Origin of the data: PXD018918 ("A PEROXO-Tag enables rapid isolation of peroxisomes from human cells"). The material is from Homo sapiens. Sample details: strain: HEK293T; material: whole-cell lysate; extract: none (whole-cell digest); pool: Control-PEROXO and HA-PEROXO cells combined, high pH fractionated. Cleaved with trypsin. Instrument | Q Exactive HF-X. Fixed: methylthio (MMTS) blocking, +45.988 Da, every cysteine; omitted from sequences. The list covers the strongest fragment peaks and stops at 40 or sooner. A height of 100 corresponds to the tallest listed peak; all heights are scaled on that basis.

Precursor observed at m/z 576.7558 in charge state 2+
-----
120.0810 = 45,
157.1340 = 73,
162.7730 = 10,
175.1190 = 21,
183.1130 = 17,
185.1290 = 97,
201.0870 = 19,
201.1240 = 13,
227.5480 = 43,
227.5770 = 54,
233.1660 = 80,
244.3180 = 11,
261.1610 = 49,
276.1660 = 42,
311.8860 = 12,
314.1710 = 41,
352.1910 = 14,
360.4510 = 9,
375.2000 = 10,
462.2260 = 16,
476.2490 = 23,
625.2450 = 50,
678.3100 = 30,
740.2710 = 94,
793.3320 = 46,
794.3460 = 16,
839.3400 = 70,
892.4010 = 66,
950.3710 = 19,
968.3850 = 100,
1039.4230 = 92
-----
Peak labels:
ion	m/z
y8	968.3850
b2	185.1290
y6	740.2710
y9	1039.4230
a2	157.1340
y7	839.3400
y5	625.2450
b3	314.1710
y4	476.2490
y1	175.1190
internal AE	201.0870
y8-H2O	950.3710
y3	375.2000
Peptide candidates:
#1 IAEVDCTAER, probability 0.99
Molecular formula: C45H77N13O18S2 | Theoretical neutral mass: 1151.4951 Da | Precursor error: +1.7 ppm | Share of listed intensity explained: 55% | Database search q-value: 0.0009 | Observed mass: 1151.497 Da